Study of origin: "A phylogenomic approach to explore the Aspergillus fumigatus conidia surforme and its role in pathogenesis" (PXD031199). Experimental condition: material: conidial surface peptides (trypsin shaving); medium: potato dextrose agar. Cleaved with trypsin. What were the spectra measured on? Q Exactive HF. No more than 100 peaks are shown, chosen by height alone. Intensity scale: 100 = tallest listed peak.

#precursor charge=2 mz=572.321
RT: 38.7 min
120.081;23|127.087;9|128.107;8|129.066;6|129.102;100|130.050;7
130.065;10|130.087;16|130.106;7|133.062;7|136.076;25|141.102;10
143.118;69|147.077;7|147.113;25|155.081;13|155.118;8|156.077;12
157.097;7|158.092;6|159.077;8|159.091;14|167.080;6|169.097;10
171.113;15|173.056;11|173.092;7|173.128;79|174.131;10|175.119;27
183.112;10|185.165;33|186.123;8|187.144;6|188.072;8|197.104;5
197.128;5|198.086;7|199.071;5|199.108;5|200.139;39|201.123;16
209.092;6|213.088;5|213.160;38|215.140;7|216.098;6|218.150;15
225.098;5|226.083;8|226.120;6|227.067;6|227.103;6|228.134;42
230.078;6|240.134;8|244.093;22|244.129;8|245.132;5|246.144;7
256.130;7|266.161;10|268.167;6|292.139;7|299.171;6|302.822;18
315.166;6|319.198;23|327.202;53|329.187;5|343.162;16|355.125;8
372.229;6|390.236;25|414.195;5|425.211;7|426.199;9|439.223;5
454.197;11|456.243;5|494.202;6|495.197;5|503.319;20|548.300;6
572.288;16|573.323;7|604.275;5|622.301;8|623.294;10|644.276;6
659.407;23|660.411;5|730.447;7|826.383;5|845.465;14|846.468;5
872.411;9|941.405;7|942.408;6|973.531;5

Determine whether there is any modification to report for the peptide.
No, none.

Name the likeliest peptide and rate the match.
GIQDAGVIATAK
Estimated probability: 99%

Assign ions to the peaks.
y1-H2O at 129.10 | y1-NH3 at 130.09 | a2 at 143.12 | y1 at 147.11 | b2 at 171.11 | y2-H2O at 200.14 | y2-NH3 at 201.12 | y2 at 218.15 | int. ATA-H2O at 226.12 | int. AGV at 228.13 | int. DAG at 244.09 | int. ATA at 244.13 | b3 at 299.17 | y3 at 319.20 | int. DAGV at 343.16 | y4-H2O at 372.23 | y4 at 390.24 | b4 at 414.20 | y5 at 503.32 | y7 at 659.41 | y7 13C at 660.41 | y8 at 730.45 | y9 at 845.47 | y9 13C at 846.47 | y10 at 973.53